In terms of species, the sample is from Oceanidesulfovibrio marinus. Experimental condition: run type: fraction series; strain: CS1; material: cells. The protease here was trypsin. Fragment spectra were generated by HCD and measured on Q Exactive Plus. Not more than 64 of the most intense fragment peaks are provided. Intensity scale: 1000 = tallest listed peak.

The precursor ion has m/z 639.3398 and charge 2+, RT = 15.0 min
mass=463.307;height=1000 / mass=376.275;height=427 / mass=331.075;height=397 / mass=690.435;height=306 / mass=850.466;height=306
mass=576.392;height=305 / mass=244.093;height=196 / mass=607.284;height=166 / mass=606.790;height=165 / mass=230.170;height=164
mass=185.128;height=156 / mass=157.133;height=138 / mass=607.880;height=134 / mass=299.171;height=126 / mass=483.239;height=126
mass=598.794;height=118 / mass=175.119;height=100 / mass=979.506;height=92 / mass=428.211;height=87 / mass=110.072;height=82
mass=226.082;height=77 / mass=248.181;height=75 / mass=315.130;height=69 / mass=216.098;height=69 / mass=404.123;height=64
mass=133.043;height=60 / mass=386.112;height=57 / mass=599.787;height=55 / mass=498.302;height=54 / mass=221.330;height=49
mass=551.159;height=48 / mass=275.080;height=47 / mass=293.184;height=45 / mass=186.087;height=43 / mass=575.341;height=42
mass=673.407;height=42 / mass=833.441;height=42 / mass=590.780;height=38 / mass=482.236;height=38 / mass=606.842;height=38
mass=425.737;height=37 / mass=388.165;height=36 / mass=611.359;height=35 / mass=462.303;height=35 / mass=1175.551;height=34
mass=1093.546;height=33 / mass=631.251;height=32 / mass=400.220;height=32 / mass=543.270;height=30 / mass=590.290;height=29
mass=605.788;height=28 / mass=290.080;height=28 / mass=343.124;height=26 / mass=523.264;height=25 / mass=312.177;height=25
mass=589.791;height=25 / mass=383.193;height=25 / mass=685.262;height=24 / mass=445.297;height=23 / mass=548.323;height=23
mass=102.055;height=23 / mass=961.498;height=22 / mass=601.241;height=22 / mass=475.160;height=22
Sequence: LANEC[+57.0215]NLSK[+229.1629]
P(correct): 99%
Mods: carbamidomethylation on C5 and a TMT 6/10/11-plex tag on K9
Calculated monoisotopic mass: 1276.6648 Da
Intensity explained: 66%
Source protein: DUF2207 domain-containing protein (DQK91_17735, A0A6P1ZFX4)
Location: 348-356
Organism: Oceanidesulfovibrio marinus
Precursor neutral mass: 1276.665 Da
Ions assigned:
463.307	y2
376.275	y1
690.435	y4
850.466	y5
576.392	y3
244.093	int. NE
230.170	tag ion
185.128	b2
157.133	a2
299.171	b3
979.506	y6
428.211	b4
226.082	int. NE-H2O
315.130	int. ANE
216.098	int. NE-CO
404.123	int. NEC[+57.0215]
133.043	imm C(cam)
386.112	int. NEC[+57.0215]-H2O
275.080	int. C[+57.0215]N
186.087	int. AN
673.407	y4-NH3
833.441	y5-NH3
425.737	y5 2+
388.165	int. C[+57.0215]NL
1093.546	y7
400.220	a4
290.080	int. EC[+57.0215]
685.262	b6-NH3
445.297	y2-H2O
102.055	imm E
961.498	y6-H2O
475.160	int. ANEC[+57.0215]